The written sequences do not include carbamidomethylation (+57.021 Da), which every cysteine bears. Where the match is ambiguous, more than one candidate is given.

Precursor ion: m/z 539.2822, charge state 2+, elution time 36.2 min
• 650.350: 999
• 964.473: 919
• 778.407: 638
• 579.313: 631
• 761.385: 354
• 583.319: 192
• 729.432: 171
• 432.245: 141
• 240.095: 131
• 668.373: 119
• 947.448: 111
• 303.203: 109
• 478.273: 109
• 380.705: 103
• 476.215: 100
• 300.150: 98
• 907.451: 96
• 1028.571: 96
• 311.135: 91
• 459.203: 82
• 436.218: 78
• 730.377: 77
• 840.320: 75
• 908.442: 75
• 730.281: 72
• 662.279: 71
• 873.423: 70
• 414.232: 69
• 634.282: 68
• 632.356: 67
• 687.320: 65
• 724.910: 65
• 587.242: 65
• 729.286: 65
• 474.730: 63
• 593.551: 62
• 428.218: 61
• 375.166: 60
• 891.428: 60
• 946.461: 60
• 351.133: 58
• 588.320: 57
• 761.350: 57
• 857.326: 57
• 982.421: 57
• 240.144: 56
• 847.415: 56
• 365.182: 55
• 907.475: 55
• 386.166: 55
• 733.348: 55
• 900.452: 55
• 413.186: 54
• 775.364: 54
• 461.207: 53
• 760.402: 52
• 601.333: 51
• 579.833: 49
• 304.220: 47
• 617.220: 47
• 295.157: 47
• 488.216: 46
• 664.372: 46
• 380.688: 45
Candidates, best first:
* LGEQAFEVGK | very high
Mods: none; Calculated monoisotopic mass: 1076.5502 Da; Explained intensity: 58%; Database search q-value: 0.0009; Stretches of unproven order: V8-K10
Fragment matches: 303.203 = y3, 432.245 = y4, 579.313 = y5, 650.350 = y6, 778.407 = y7, 907.451 = y8, 964.473 = y9, 428.218 = b4, 775.364 = b7, 414.232 = y4-H2O, 760.402 = y7-H2O, 761.385 = y7-NH3, 380.705 = y7-H2O++, 946.461 = y9-H2O, 947.448 = y9-NH3, 386.166 = GEQA internal, 476.215 = EQAF internal

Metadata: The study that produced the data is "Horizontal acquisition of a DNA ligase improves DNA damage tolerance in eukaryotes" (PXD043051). The biological source of the sample is Adineta vaga. Proteins were digested with trypsin. Tandem mass spectra were obtained on timsTOF Pro.